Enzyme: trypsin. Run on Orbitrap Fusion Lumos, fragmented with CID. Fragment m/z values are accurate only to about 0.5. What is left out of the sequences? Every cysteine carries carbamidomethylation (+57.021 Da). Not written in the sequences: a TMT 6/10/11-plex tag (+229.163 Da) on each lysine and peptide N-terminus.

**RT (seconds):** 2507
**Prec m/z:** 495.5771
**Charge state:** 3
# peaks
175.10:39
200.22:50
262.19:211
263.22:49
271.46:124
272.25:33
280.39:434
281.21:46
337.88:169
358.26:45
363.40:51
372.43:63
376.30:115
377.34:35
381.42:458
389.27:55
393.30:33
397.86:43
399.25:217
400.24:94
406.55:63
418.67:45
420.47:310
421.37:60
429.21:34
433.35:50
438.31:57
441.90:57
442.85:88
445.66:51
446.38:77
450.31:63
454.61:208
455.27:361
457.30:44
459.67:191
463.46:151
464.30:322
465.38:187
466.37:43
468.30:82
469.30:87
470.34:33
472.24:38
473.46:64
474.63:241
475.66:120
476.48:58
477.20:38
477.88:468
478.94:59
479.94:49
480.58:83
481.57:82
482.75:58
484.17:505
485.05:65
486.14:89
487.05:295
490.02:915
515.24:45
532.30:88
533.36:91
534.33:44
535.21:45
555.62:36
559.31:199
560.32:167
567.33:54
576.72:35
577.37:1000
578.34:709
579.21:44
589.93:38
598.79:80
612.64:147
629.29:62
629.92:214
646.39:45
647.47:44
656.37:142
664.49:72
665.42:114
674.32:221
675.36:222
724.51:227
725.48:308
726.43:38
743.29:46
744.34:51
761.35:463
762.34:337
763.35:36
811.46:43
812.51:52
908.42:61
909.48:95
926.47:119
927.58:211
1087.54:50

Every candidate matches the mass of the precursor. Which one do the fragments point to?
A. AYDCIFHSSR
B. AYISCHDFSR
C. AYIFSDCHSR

Option C, AYIFSDCHSR.

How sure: 99%
Interpreted peaks:
175.10 → y1
262.19 → y2
280.39 → y4^2+
337.88 → y5^2+
381.42 → y6^2+
399.25 → y3
454.61 → y7^2+ or b6-H2O^2+
464.30 → b2
559.31 → y4
577.37 → b3
612.64 → b8^2+
674.32 → y5
724.51 → b4
761.35 → y6
811.46 → b5
908.42 → y7
926.47 → b6